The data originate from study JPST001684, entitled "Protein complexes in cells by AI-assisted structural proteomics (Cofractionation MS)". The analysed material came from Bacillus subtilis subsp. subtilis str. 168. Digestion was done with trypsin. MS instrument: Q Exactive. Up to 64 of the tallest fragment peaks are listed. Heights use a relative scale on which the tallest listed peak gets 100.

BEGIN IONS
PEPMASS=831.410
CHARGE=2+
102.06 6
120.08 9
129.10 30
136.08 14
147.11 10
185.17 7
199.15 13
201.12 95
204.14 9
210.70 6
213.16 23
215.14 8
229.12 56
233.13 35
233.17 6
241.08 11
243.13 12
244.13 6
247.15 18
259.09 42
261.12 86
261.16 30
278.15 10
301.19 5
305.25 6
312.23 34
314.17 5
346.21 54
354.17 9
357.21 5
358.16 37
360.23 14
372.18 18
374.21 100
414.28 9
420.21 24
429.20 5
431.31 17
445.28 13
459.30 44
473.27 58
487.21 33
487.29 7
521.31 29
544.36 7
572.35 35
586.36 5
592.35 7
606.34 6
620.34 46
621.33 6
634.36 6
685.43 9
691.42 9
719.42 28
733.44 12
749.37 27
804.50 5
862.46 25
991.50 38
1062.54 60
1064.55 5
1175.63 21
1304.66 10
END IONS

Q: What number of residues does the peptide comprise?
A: It contains 15 residues.

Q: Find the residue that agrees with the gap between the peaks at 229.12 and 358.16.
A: For a gap of 129.04, the match is glutamate (E), with residue mass 129.04.

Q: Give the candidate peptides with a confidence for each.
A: DLEELAELESLDTGK - 99%

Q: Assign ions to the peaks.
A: 147.11 = y1 | 204.14 = y2 | 420.21 = y4 | 749.37 = y7 | 862.46 = y8 | 991.50 = y9 | 1062.54 = y10 | 1175.63 = y11 | 1304.66 = y12 | 229.12 = b2 | 358.16 = b3 | 487.21 = b4 | 129.10 = y1-H2O | 201.12 = a2 | 314.17 = int(ELA) | 354.17 = int(LEE-H2O) | 372.18 = int(LEE) | 102.06 = immonium E

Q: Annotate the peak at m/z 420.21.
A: m/z 420.21 is labelled y4, which refers to the last 4 residues (DTGK), charge 1+.

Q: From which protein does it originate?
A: Betaine aldehyde dehydrogenase (gbsA, P71016), residues 80 to 94.

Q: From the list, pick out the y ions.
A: y1, y2, y4, y7, y8, y9, y10, y11 and y12.